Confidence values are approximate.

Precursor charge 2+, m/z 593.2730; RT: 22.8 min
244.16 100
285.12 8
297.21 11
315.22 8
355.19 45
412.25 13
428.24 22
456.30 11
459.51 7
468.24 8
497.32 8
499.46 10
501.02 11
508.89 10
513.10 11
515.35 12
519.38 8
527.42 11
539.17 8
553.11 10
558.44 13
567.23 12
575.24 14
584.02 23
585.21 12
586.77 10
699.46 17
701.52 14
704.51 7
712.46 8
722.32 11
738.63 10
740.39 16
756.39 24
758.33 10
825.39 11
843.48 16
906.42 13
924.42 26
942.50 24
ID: EGGVSGPSSPSPQ
Confidence: 0.99
Formula: C48H76N14O21 | Theoretical neutral mass: 1184.5309 Da | Matched intensity: 49% | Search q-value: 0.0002 | Observed mass: 1184.531 Da
Ion assignments: {"y2 or b3": 244.16, "a4": 315.22, "b5-H2O": 412.25, "y4": 428.24, "y5-H2O": 497.32, "y5": 515.35, "y7": 699.46, "b9-H2O": 740.39, "y8": 756.39, "b9": 758.33, "y9-H2O": 825.39, "y9": 843.48, "b11-H2O": 924.42, "y10 or b11": 942.50}

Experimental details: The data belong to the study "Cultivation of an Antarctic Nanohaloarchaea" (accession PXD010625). Conditions of this sample: run type: fraction series; organism: Candidatus Nanohaloarchaeum antarcticus with Halorubrum lacusprofundi (enrichment co-culture); material: cells (whole cell protein extract); extract: SDS-PAGE gel slice, in-gel trypsin digest; fraction: gel slice 95-175 kDa. The protease used was trypsin. The instrument used was Orbitrap Fusion Lumos. Fragment masses are of low resolution, good to about 0.5 m/z.